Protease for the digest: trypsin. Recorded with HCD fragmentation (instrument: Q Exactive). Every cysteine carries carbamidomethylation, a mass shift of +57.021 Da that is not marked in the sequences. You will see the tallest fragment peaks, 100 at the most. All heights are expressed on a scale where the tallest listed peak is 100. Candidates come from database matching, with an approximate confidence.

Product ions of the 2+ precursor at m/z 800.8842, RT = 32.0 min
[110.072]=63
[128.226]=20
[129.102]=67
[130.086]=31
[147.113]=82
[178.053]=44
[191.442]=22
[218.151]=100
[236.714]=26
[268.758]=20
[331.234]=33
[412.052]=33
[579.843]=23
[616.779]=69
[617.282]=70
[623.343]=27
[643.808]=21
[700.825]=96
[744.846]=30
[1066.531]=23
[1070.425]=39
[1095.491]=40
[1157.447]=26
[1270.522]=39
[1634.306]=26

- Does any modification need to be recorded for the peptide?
  No, none.

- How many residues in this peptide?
  Peptide length = 14 residues.

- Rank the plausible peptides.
  ISPAHDQNDYEIAK (confidence 0.99)

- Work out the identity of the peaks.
  218.151,y2
700.825,y12++
147.113,y1
617.282,y10++ M+1
616.779,y10++
129.102,y1-H2O
110.072,immonium H
1095.491,y9
1270.522,b11
331.234,y3
130.086,y1-NH3
623.343,y5

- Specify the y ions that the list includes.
  y1, y2, y3, y5, y9, y10 and y12.

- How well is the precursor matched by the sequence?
  theoretical_mz=800.8837; error=+0.6 ppm.